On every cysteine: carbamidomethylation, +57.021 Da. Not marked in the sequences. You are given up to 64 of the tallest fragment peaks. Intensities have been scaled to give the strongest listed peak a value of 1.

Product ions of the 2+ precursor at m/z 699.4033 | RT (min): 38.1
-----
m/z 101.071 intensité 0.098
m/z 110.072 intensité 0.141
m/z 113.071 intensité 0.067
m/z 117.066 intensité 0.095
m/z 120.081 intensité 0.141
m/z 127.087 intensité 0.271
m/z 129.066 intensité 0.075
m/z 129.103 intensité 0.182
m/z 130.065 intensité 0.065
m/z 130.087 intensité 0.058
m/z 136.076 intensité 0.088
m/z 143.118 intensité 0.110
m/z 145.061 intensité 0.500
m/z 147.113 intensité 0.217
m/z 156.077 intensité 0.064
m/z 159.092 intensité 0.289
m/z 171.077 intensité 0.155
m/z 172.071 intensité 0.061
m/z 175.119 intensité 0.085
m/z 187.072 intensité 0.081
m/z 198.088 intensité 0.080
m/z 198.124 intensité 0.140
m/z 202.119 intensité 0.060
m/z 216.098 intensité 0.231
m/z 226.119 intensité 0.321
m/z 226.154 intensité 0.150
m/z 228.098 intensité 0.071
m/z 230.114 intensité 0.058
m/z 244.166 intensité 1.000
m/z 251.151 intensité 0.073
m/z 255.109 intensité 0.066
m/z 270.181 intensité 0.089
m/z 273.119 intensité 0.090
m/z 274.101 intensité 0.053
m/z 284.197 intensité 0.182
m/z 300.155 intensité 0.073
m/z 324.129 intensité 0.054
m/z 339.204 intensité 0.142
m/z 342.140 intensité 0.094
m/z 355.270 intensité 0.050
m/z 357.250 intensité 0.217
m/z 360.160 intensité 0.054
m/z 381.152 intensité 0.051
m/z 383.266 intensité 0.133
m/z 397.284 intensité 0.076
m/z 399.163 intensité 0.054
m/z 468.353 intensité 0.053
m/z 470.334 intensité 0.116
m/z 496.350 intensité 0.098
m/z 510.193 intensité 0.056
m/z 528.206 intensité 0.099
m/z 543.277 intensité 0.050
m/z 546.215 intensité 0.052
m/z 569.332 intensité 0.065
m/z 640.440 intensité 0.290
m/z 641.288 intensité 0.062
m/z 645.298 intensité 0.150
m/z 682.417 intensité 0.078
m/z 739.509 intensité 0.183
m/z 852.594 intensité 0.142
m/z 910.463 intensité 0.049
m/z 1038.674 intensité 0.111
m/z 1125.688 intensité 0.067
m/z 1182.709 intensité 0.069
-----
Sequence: SGAGSGELVGILLPK
Reliability: firm, 99%
Alternatives: none
Precursor mass error: -0.4 ppm | Explained intensity: 60% | Backbone bonds with an ion: 10 of 14 | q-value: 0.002 | Measured neutral mass: 1396.792 Da | Peptide ends: one end was not made by the enzyme | Order not shown by the fragments: S1-G2, S5-E7, G10-I11
Assignments: 101.07 internal-GA-CO; 117.07 a2; 129.07 internal-GA; 129.10 y1-H2O; 130.09 y1-NH3; 145.06 b2; 147.11 y1; 187.07 internal-GE; 198.09 b3-H2O; 216.10 b3; 226.15 y2-H2O; 244.17 y2; 255.11 b4-H2O; 270.18 internal-LVG; 273.12 b4; 284.20 internal-GIL; 300.16 internal-GEL; 342.14 b5-H2O; 357.25 y3; 383.27 internal-LVGI; 397.28 internal-GILL; 399.16 b6-H2O; 470.33 y4; 528.21 b7-H2O; 546.22 b7; 640.44 y6; 641.29 b8-H2O; 739.51 y7; 852.59 y8; 910.46 b11-H2O; 1125.69 y11; 1182.71 y12

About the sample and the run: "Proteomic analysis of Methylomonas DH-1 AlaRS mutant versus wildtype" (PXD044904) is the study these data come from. The sample was taken from Methylomonas sp. Recorded for this sample: strain: DH-1; material: cells; medium: nitrate mineral salts medium with 20% methane. Proteolysis: trypsin. These are HCD spectra acquired on Q Exactive Plus.